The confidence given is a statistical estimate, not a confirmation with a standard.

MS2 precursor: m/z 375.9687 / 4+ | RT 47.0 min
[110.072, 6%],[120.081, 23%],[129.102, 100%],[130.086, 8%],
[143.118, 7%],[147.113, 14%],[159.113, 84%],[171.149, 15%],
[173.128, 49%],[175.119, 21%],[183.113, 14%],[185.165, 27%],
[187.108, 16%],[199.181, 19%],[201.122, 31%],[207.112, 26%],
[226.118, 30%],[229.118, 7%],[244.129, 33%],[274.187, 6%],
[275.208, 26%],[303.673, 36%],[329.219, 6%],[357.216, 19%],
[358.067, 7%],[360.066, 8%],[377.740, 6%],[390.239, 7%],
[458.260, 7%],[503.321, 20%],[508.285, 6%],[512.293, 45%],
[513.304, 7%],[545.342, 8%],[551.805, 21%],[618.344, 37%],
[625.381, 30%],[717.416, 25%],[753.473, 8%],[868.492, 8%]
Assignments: 175.12: y(1), 274.19: y(2), 512.29: y(4), 625.38: y(5), 753.47: y(6), 868.49: y(7), 508.29: y(8)^2, 551.81: y(9)^2, 185.17: a(2), 357.22: int(DKI), 110.07: imm(H), 120.08: imm(F)
Sequence: VLSVSFDKIHTVR
Match confidence: near certain, 99%
Alternative assignments: none close
Formula: C68H113N19O19
Error: -0.2 ppm
Share of listed intensity explained: 25%
Cleavages seen: 8 of 12
Protein: Response regulator transcription factor (IGS65_003190, A0AAX1K479)
Protein positions: 204-216
Organism: Streptococcus mutans
Precursor neutral mass: 1499.846 Da

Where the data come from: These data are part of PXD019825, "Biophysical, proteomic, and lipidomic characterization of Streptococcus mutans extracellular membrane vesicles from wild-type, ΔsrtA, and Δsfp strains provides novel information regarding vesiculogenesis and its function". Species sampled: Streptococcus mutans serotype C. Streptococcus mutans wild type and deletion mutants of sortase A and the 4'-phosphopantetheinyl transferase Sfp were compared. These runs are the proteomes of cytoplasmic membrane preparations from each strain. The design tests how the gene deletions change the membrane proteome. Conditions of this sample: material: cytoplasmic membrane; medium: Terleckyj defined medium; genotype: wild type. Digestion protease: trypsin. Measurements were performed with Q Exactive HF as the instrument.